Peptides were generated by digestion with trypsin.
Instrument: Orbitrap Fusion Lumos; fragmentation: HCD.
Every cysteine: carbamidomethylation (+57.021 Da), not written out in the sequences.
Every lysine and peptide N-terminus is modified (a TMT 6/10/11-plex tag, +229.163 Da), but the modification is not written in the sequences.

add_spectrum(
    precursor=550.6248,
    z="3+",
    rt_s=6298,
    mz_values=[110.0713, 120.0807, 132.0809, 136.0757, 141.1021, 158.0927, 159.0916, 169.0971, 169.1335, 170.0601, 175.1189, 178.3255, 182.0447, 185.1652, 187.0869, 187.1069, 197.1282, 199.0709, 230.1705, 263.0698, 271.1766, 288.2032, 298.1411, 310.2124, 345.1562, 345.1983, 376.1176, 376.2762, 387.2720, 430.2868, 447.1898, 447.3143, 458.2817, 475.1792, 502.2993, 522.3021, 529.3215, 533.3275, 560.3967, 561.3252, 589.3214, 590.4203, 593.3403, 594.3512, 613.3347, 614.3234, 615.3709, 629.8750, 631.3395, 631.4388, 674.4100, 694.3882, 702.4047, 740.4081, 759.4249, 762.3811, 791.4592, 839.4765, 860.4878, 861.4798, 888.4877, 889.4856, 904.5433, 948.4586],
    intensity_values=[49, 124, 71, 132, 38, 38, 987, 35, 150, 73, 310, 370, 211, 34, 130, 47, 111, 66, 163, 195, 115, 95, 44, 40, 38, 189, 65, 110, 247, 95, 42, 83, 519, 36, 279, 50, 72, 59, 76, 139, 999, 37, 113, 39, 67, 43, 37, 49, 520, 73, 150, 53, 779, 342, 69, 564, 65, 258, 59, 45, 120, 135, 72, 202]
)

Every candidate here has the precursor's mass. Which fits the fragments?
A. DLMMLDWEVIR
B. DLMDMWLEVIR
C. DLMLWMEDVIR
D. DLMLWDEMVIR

The peptide is DLMLWMEDVIR (C). Matching the b and y ions to the spectrum gives 8 for A, 6 for B, 12 for C and 10 for D.

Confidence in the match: firm
Explained peaks: 158.0927 y1-NH3+; 159.0916 immonium W; 175.1189 y1+; 230.1705 cleaved tag; 271.1766 y2-NH3+; 288.2032 y2+; 345.1983 b1+; 376.1176 int(MED); 387.2720 y3+; 430.2868 a2+; 458.2817 b2+; 502.2993 y4+; 561.3252 a3+; 589.3214 b3+; 613.3347 y5-H2O+; 631.3395 y5+; 674.4100 a4+; 702.4047 b4+; 762.3811 y6+; 860.4878 a5+; 888.4877 b5+; 889.4856 b5+ M+1; 948.4586 y7+